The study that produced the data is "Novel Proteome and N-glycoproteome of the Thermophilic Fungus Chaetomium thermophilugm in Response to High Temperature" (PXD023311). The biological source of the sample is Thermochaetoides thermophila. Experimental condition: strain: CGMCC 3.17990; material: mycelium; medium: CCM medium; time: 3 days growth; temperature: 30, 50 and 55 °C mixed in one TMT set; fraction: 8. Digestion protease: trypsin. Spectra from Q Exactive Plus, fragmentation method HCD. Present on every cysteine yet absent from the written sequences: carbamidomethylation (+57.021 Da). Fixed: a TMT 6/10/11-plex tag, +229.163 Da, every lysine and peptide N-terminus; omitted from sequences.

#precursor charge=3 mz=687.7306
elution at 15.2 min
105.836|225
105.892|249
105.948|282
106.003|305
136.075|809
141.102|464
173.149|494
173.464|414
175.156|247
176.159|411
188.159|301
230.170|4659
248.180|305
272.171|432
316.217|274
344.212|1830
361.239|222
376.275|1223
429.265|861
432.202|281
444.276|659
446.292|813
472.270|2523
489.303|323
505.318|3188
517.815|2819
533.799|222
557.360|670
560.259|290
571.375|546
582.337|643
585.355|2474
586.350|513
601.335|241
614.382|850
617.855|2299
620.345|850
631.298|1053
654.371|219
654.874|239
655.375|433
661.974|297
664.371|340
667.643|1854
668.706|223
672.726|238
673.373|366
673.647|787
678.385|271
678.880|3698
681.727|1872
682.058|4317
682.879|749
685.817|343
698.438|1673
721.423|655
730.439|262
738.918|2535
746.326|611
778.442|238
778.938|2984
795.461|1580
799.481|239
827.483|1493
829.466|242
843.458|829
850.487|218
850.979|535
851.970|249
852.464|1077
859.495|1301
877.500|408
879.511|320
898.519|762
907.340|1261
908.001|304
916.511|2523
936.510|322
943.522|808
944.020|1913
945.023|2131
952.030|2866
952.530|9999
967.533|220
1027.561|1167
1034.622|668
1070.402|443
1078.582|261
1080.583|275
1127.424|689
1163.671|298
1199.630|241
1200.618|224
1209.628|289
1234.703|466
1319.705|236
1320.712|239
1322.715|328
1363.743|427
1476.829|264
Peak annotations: 376.28 = y1+ +K | 505.32 = y2+ +E | 620.35 = y3+ +D | 489.30 = y4++ +K | 1034.62 = y5+ +G | 517.82 = y5++ | 1163.67 = y6+ +E | 582.34 = y6++ | 1234.70 = y7+ +A | 617.86 = y7++ | 1363.74 = y8+ +E | 1476.83 = y9+ +I | 738.92 = y9++ | 795.46 = y10++ +I | 859.50 = y11++ +Q | 344.21 = b1+ +N | 472.27 = b2+ +Q | 585.36 = b3+ +I | 698.44 = b4+ +I | 827.48 = b5+ +E | 898.52 = b6+ +A | 1027.56 = b7+ +E | 721.42 = b9++ +GK | 778.94 = b10++ +D | 843.46 = b11++ +E | 673.37 = y8-H2O++ | 850.49 = y11-H2O++ | 850.98 = y11-NH3++ | 316.22 = a1+ | 444.28 = a2+ | 557.36 = a3+ | 799.48 = a5+ | 681.73 = precursor-H2O+++ | 682.06 = precursor-NH3+++ | 230.17 = intact tag
Best candidate: NQIIEAEGKDEK, firm, 99%
Elemental formula: C81[13C]12H156N19[15N]3O29
Explained intensity: 50%
Bonds covered: 11 of 11
Species: Chaetomium thermophilum
Neutral mass: 2060.170 Da